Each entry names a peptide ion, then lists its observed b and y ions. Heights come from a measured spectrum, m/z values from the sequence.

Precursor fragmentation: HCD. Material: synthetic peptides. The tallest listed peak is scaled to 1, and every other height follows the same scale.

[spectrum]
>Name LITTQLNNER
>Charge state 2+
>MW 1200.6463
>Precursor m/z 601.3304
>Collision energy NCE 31
(175.119 0.040) <y(1)>
(227.175 0.440) <b(2)>
(304.162 0.030) <y(2)>
(328.223 0.110) <b(3)>
(387.199 0.050) <y(6)++>
(418.204 0.060) <y(3)>
(437.723 0.050) <y(7)++>
(488.246 0.060) <y(8)++>
(532.247 0.260) <y(4)>
(544.788 0.020) <y(9)++>
(557.329 0.030) <b(5)>
(645.331 0.380) <y(5)>
(773.390 0.320) <y(6)>
(874.438 0.310) <y(7)>
(975.485 1.000) <y(8)>
(1088.569 0.040) <y(9)>

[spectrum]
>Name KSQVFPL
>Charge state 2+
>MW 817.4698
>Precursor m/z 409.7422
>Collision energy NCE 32
(132.102 0.010) <y(1)>
(216.134 0.030) <b(2)>
(229.155 1.000) <y(2)>
(344.193 0.080) <b(3)>
(376.223 0.030) <y(3)>
(443.261 0.240) <b(4)>
(590.330 0.290) <b(5)>

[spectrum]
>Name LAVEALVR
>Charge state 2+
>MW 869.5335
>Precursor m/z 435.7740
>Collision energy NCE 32
(175.119 0.280) <y(1)>
(185.128 0.590) <b(2)>
(274.187 0.070) <y(2)>
(284.197 0.050) <b(3)>
(343.713 0.030) <y(6)++>
(387.271 0.100) <y(3)>
(413.239 0.050) <b(4)>
(458.309 0.680) <y(4)>
(484.277 0.010) <b(5)>
(587.351 0.920) <y(5)>
(686.420 1.000) <y(6)>
(757.457 0.580) <y(7)>

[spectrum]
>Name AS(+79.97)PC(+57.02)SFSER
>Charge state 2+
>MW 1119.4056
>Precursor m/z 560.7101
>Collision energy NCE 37
(175.119 0.290) <y(1)>
(239.043 0.020) <b(2)>
(304.162 0.060) <y(2)>
(391.194 0.160) <y(3)>
(441.692 0.120) <y(7)++>
(538.262 0.220) <y(4)>
(625.294 0.780) <y(5)>
(785.325 1.000) <y(6)>
(882.377 0.120) <y(7)>

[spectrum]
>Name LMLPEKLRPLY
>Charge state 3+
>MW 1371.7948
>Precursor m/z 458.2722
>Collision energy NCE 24
(182.081 0.030) <y(1)>
(245.132 0.150) <b(2)>
(358.216 0.020) <b(3)>
(392.218 0.010) <y(3)>
(508.300 0.460) <y(8)++>
(548.319 0.010) <y(4)>
(564.842 1.000) <y(9)++>
(596.368 0.060) <b(10)++>
(630.363 0.620) <y(10)++>
(661.403 0.030) <y(5)>
(1015.594 0.020) <y(8)>

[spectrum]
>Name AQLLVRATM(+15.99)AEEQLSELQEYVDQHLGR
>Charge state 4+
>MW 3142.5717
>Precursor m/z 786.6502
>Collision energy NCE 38
(175.119 0.210) <y(1)>
(200.103 1.000) <b(2)>
(232.140 0.330) <y(2)>
(241.645 0.020) <y(4)++>
(313.187 0.280) <b(3)>
(341.224 0.020) <b(6)++>
(345.224 0.240) <y(3)>
(363.188 0.040) <y(6)++>
(412.722 0.030) <y(7)++>
(426.271 0.040) <b(4)>
(482.283 0.280) <y(4)>
(494.254 0.050) <y(8)++>
(558.775 0.030) <y(9)++>
(610.342 0.740) <y(5)>
(622.805 0.020) <y(10)++>
(679.347 0.040) <y(11)++>
(681.441 0.070) <b(6)>
(725.369 0.460) <y(6)>
(729.375 0.020) <b(13)++>
(752.478 0.030) <b(7)>
(787.384 0.330) <y(13)++>
(824.437 0.390) <y(7)>
(853.525 0.040) <b(8)>
(971.487 0.030) <b(25)+++>
(972.477 0.020) <y(16)++>
(987.501 0.490) <y(8)>
(990.494 0.020) <b(26)+++>
(1000.561 0.060) <b(9)>
(1071.598 0.030) <b(10)>
(1116.543 0.370) <y(9)>
(1200.641 0.050) <b(11)>
(1244.602 0.270) <y(10)>
(1329.683 0.060) <b(12)>
(1357.686 0.140) <y(11)>
(1359.661 0.040) <y(23)++>
(1457.742 0.030) <b(13)>
(1486.729 0.060) <y(12)>
(1573.760 0.080) <y(13)>
(1686.845 0.020) <y(14)>

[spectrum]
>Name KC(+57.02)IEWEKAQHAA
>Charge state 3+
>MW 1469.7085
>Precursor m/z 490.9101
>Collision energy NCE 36
(161.092 0.685) <y(2)>
(289.133 0.286) <b(2)>
(298.151 1.000) <y(3)>
(313.174 0.171) <y(6)++>
(402.217 0.200) <b(3)>
(426.210 0.200) <y(4)>
(470.735 0.086) <y(8)++>
(497.247 0.628) <y(5)>
(523.260 0.286) <b(8)++>
(531.260 0.429) <b(4)>
(587.290 0.143) <b(9)++>
(591.799 0.114) <y(10)++>
(625.342 0.600) <y(6)>
(655.819 0.171) <b(10)++>
(671.814 0.114) <y(11)++>
(717.339 0.314) <b(5)>
(754.384 0.314) <y(7)>
(846.381 0.514) <b(6)>
(940.464 0.229) <y(8)>
(1069.506 0.257) <y(9)>
(1182.590 0.114) <y(10)>

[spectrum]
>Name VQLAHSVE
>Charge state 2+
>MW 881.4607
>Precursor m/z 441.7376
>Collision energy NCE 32
(148.060 0.550) <y(1)>
(228.134 1.000) <b(2)>
(247.129 0.080) <y(2)>
(275.161 0.110) <b(5)++>
(318.677 0.160) <b(6)++>
(334.161 0.050) <y(3)>
(341.218 0.090) <b(3)>
(392.203 0.080) <y(7)++>
(412.255 0.040) <b(4)>
(471.220 0.730) <y(4)>
(542.257 0.380) <y(5)>
(549.314 0.100) <b(5)>
(636.346 0.250) <b(6)>
(655.341 0.860) <y(6)>
(735.415 0.040) <b(7)>
(783.400 0.230) <y(7)>